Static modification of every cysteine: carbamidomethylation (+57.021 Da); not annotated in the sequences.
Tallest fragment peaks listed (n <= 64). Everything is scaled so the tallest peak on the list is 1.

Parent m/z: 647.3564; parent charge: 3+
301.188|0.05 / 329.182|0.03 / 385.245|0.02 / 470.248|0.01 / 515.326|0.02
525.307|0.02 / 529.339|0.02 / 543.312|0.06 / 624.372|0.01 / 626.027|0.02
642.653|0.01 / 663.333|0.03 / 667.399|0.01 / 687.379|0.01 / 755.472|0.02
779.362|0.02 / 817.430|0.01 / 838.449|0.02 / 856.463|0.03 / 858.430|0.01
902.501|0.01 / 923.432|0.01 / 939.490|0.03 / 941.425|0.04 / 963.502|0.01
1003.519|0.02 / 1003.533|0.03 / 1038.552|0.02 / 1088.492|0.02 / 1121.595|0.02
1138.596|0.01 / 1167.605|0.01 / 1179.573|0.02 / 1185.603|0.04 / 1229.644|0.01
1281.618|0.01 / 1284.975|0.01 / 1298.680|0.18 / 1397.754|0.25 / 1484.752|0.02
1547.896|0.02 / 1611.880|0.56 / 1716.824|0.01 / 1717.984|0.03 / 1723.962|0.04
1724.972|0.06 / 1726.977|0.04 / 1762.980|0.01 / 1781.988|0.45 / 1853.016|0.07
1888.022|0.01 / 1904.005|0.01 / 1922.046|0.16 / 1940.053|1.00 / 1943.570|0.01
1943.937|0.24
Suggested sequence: SAGIK[hydroxyisobutyryl]VIM[Oxidation]VTGDHPITAK - probable
PTMs: hydroxyisobutyrylation on K5 and oxidation on M8
Elemental formula: C85H146N22O27S
Theoretical neutral mass: 1939.0448 Da
Precursor mass error: +1.3 ppm
Residues the ladder does not order: G11-H13, P14-K18
What each peak is:
- 301.188: y3-H2O+
- 329.182: b4+
- 385.245: int. GIK[hydroxyisobutyryl]
- 470.248: y9++
- 525.307: b5-H2O+
- 529.339: y5+
- 543.312: b5+
- 624.372: b6-H2O+
- 626.027: precursor-CH4SO+++
- 755.472: b7+
- 838.449: y8+
- 902.501: b8+
- 939.490: y9+
- 1038.552: y10+
- 1121.595: y11-CH4SO+
- 1167.605: y11-H2O+
- 1185.603: y11+
- 1298.680: y12+
- 1397.754: y13+
- 1611.880: y14+
- 1717.984: y16-CH4SO+
- 1724.972: y15+
- 1781.988: y16+
- 1853.016: y17+
- 1940.053: precursor+

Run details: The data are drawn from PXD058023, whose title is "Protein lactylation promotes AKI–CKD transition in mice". This one is from Mus musculus. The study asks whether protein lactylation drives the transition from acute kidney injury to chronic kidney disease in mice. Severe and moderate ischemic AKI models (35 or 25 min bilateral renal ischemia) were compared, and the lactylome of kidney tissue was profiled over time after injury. Kidney tissue ground in liquid nitrogen and lysed in 8 M urea with deacetylase inhibitors (NAM, TSA). Proteins reduced with DTT, alkylated with iodoacetamide and digested with trypsin. Lactyl-lysine peptides enriched, analysed by LC-MS/MS on a timsTOF Pro. Experimental condition: material: kidney. Proteolysis: trypsin. Spectra from timsTOF Pro. Multiply charged fragments may be listed at their singly charged m/z, since the data were charge-deconvoluted.